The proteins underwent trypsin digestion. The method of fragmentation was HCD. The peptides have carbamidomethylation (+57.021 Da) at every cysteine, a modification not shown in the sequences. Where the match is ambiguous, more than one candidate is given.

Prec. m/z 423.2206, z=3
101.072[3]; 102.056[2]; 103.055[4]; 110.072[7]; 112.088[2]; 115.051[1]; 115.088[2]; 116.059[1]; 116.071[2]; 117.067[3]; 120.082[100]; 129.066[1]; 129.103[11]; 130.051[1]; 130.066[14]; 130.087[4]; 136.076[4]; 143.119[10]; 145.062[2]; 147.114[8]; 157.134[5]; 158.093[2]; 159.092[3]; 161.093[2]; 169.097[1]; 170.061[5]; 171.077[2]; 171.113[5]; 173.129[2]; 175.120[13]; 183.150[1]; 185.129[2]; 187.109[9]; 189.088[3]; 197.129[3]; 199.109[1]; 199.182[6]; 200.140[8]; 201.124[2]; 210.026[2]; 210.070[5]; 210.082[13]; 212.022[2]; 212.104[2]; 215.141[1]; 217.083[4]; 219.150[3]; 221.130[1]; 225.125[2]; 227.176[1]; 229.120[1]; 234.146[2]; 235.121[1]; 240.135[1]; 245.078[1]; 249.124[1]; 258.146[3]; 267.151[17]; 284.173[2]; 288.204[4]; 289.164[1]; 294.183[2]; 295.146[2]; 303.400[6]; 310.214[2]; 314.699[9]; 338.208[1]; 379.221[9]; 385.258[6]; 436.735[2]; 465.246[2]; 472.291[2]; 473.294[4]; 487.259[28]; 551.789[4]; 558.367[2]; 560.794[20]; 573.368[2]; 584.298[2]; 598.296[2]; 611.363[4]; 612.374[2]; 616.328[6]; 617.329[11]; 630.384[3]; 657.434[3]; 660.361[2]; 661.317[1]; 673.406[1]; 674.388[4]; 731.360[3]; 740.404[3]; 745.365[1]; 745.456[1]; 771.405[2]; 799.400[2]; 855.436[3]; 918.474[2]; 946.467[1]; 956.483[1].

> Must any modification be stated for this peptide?
No, there is none to report.

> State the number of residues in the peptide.
Peptide length = 10 residues.

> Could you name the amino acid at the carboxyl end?
Arginine, written R.

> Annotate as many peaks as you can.
175.120 → y1
288.204 → y2
385.258 → y3
314.699 → y5(2+)
379.221 → y6(2+)
436.735 → y7(2+)
487.259 → y8(2+)
560.794 → y9(2+)
295.146 → b2
158.093 → y1-NH3
611.363 → y5-NH3
740.404 → y6-NH3
855.436 → y7-NH3
956.483 → y8-NH3
551.789 → y9-H2O(2+)
267.151 → a2
189.088 → TD-CO internal
217.083 → TD internal
221.130 → FT-CO internal
245.078 → DE internal
249.124 → FT internal
102.056 → imm(E)
112.088 → imm(R-NH3)
120.082 → imm(F)

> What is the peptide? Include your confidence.
FFTDESRPIR
Match probability: 0.99